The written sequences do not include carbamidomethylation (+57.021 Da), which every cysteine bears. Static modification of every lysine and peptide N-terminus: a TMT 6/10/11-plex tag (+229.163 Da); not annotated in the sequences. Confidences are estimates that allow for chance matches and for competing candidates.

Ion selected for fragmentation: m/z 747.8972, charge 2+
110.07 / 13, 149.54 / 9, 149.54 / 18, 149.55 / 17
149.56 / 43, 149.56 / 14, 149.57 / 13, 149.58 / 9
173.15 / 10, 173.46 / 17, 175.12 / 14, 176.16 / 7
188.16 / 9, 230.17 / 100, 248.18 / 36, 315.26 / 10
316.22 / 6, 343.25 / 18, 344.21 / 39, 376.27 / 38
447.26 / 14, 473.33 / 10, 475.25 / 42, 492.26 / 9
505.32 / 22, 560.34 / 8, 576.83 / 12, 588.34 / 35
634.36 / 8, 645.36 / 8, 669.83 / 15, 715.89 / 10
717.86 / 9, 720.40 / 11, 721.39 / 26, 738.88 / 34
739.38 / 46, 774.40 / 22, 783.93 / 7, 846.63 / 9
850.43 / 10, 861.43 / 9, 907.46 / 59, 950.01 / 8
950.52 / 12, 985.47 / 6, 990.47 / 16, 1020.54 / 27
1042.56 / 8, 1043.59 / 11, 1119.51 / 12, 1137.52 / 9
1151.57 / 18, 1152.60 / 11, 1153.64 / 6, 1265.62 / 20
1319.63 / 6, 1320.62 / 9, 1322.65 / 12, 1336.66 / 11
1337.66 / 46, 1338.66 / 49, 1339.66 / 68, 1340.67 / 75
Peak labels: y1 +K at 376.27, y2 +E at 505.32, y3 +E at 634.36, y4 +S at 721.39, y5 +E at 850.43, y6 +G at 907.46, y7 +I at 1020.54, y8 +M at 1151.57, b1 +N at 344.21, b2 +M at 475.25, b3 +I at 588.34, b4 +G at 645.36, b5 +E at 774.40, b6 +S at 861.43, b7 +E at 990.47, b8 +E at 1119.51, a1 at 316.22, a2 at 447.26, a3 at 560.34, p-NH3++ at 739.38, cleaved tag at 230.17
Ranking: {"NMIGESEEK": "high, 99%"}
Mods: only the fixed ones | Calculated mass: 1493.7801 Da | Matched intensity: 43% | Cleavages seen: 8 of 8 | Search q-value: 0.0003 | From protein: Putative rho1 guanine nucleotide exchange factor (CTHT_0013450, G0S1F9) | Protein positions: 1109-1117 | Protein's organism: Chaetomium thermophilum | Stretches of unproven order: none

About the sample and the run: The sample originates from Thermochaetoides thermophila. The sample: strain: CGMCC 3.17990; material: mycelium; medium: CCM medium; time: 3 days growth; temperature: 30, 50 and 55 °C mixed in one TMT set; fraction: 4. The proteins were cleaved with trypsin. The instrument was Q Exactive Plus, and the fragmentation method was HCD.